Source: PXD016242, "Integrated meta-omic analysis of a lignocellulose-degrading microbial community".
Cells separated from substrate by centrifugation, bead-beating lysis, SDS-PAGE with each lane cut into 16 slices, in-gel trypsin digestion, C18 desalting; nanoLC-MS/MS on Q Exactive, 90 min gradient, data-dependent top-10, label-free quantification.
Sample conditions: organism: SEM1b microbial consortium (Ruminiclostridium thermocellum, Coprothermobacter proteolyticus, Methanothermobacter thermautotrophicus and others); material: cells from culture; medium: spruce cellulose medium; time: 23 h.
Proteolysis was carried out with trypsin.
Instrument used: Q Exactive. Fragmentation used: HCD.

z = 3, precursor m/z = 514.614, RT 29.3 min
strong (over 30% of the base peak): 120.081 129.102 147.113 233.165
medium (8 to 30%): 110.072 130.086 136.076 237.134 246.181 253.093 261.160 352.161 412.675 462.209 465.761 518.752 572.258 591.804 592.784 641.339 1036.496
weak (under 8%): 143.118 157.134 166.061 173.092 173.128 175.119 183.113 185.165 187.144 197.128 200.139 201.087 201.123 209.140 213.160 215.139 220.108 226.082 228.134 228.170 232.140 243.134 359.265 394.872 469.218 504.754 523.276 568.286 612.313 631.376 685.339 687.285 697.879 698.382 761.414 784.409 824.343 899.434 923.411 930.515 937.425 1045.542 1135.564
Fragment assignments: 147.113 y(1) | 246.181 y(2) | 359.265 y(3) | 930.515 y(7) | 465.761 y(7)^2+ | 1045.542 y(8) | 523.276 y(8)^2+ | 591.804 y(9)^2+ | 394.872 y(9)^3+ | 641.339 y(10)^2+ | 697.879 y(11)^2+ | 261.160 b(2) | 612.313 b(5) | 129.102 y(1)-H2O | 130.086 y(1)-NH3 | 228.170 y(2)-H2O | 233.165 a(2) | 185.165 internal-IV-CO | 209.140 internal-VH-CO | 213.160 internal-IV | 237.134 internal-VH | 253.093 internal-HD | 352.161 internal-VHD | 572.258 internal-DWRN | 110.072 Imm-H | 120.081 Imm-F | 698.382 y(11)^2+ 13C
Call: FIVHDWRNDIVK (very high)
Mods: none; Chemical formula: C72H108N20O18; Calculated monoisotopic mass: 1540.8150 Da; Share of listed intensity explained: 72%; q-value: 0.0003; Protein: LarA-like N-terminal domain-containing protein (TEPIRE1_1890, U4QJC7); Residues: 101-112; Order not shown by the fragments: W6-D9